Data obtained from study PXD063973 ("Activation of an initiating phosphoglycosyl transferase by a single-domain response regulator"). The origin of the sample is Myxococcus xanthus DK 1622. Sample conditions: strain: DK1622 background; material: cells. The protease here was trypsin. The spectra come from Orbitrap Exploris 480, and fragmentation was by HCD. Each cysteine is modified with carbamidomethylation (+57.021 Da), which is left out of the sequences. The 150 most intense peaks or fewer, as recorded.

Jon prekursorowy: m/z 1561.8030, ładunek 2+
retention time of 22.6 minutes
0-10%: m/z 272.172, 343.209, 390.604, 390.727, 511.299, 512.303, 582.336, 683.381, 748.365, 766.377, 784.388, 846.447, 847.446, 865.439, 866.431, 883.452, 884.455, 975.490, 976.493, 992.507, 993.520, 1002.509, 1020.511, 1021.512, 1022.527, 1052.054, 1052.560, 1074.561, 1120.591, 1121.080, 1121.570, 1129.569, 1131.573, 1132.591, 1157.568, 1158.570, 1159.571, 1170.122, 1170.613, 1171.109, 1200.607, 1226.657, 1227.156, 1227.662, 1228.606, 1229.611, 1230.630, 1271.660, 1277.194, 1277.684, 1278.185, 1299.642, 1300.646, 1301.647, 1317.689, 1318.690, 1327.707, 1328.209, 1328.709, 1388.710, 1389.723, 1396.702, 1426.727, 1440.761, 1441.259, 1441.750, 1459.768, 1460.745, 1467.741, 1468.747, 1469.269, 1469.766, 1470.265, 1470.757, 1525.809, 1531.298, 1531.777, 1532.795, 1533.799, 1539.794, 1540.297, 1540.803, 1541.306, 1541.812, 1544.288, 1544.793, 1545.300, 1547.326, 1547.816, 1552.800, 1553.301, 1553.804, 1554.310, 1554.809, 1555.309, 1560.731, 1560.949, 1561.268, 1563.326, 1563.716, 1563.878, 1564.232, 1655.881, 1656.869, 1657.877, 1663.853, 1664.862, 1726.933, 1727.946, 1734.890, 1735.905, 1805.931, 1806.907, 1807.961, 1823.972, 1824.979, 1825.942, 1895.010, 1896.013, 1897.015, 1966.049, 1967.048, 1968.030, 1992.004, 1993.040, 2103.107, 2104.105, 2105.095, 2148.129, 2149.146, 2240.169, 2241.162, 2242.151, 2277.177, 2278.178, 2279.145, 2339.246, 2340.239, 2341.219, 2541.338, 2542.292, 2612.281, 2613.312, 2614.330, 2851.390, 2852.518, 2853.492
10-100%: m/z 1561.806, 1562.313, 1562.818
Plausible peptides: {"GQGPETTIVHHAAPAPVAASVGVEYTAPAAPR": "high"}
PTMs: none
Calculated monoisotopic mass: 3121.5945 Da
Explained intensity: 95%
Bonds covered: 26 of 31
Species: Myxococcus xanthus
Measured neutral mass: 3121.591 Da
Residues the ladder does not order: G1-Q2, P4-E5, P16-V17, P28-A29, P31-R32
Ions assigned: 1562.313 [precursor^2+i]; 1562.818 [precursor^2+2i]; 1561.806 [precursor^2]; 1563.326 [precursor^2+3i]; 1823.972 [y19]; 1299.642 [b13]; 1553.301 [precursor-17^2]; 1553.804 [precursor-17^2+i]; 1824.979 [y19+i]; 1228.606 [b12]; 1020.511 [b10]; 2103.107 [y22]; 1157.568 [b11]; 1895.010 [y20]; 1300.646 [b13+i]; 2104.105 [y22+i]; 1966.049 [y21]; 1896.013 [y20+i]; 1967.048 [y21+i]; 1469.766 [y30^2+i]; 1552.800 [precursor-18^2]; 1554.310 [precursor-17^2+2i]; 2241.162 [y23+i]; 2240.169 [y23]; 1229.611 [b12+i]; 511.299 [y5]; 1554.809 [precursor-17^2+3i]; 1655.881 [y17]; 1470.265 [y30^2+2i]; 1021.512 [b10+i]; 1158.570 [b11+i]; 1120.591 [y23^2]; 1467.741 [b15]; 1328.209 [y27^2+i]; 846.447 [y8]; 2105.095 [y22+2i]; 1469.269 [y30^2]; 1131.573 [y11]; 272.172 [y2]; 1468.747 [b15+i]; 1170.122 [y24^2]; 1897.015 [y20+2i]; 2340.239 [y24+i]; 1327.707 [y27^2]; 582.336 [y6]; 883.452 [b9]; 1328.709 [y27^2+2i]; 2277.177 [b24]; 1317.689 [y13]; 2242.151 [y23+2i]; 1230.630 [y12]; 1663.853 [b17]; 1460.745 [y30-17^2]; 1301.647 [b13+2i]; 1459.768 [y15]; 1441.259 [y29^2+i]; 2278.178 [b24+i]; 2339.246 [y24]; 2612.281 [b27]; 975.490 [y9]; 343.209 [y3]; 847.446 [y8+i]; 1805.931 [b19]; 1388.710 [y14]; 1992.004 [b21]; 1440.761 [y29^2]; 865.439 [b9-18]; 1129.569 [a11]; 1318.690 [y13+i]; 683.381 [y7]; 1806.907 [y19-17]; 1052.054 [y22^2]; 1227.156 [y25^2+i]; 1159.571 [b11+2i]; 866.431 [b9-17]; 1052.560 [y22^2+i]; 1441.750 [y29^2+2i]; 766.377 [b8-18]; 2149.146 [b23+i]; 1200.607 [a12]; 1664.862 [b17+i]; 1277.194 [y26^2]; 1734.890 [b18]; 1226.657 [y25^2]; 784.388 [b8]; 2851.390 [b30]; 512.303 [y5+i]; 1470.757 [y30^2+3i]; 1002.509 [b10-18]; 1735.905 [b18+i]; 884.455 [b9+i]; 976.493 [y9+i]; 1389.723 [y14+i]; 2148.129 [b23]; 1074.561 [y10]; 1396.702 [b14]; 1227.662 [y25^2+2i]; 1727.946 [y18+i]; 1726.933 [y18]